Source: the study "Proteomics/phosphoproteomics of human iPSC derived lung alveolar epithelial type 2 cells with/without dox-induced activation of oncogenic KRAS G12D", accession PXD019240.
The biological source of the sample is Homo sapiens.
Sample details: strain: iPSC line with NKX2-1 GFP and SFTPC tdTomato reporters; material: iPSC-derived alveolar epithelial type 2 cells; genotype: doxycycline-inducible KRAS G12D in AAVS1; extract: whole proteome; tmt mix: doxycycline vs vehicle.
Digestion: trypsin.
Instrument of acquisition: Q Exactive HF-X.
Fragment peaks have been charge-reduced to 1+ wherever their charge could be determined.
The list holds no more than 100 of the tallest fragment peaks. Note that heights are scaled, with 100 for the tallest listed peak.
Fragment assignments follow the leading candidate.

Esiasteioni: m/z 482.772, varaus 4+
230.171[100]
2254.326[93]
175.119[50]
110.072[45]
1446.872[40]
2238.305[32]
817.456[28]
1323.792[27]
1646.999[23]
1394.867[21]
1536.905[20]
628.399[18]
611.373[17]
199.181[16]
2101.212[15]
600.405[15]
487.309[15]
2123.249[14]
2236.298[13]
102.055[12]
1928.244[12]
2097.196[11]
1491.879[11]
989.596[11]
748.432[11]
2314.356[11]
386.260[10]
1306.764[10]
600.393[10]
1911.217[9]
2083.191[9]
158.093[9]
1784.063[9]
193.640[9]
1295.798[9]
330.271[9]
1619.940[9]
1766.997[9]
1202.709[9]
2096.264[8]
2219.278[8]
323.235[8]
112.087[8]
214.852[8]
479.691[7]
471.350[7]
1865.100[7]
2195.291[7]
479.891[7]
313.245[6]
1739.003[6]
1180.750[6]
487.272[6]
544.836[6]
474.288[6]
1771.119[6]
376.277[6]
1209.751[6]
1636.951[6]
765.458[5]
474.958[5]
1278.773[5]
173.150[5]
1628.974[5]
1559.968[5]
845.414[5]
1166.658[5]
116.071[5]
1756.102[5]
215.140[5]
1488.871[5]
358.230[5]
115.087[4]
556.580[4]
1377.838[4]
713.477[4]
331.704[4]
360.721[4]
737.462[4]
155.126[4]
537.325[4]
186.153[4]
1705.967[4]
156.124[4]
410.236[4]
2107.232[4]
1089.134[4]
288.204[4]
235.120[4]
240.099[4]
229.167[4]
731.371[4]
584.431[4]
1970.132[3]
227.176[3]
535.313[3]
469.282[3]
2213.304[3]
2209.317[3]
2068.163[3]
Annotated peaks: 175.119: y1 +R; 731.371: y6; 845.414: y7 +N; 227.176: b2 +LL; 584.431: b3 +K(+229.16); 713.477: b4 +E; 158.093: y1-NH3; 199.181: a2; 102.055: imm. E; 110.072: imm. H; 112.087: imm. R-NH3; 230.171: intact tag
Candidate: LLK(+229.16)ELEQNANHPHR
Confidence: low
Precursor neutral mass: 1927.059 Da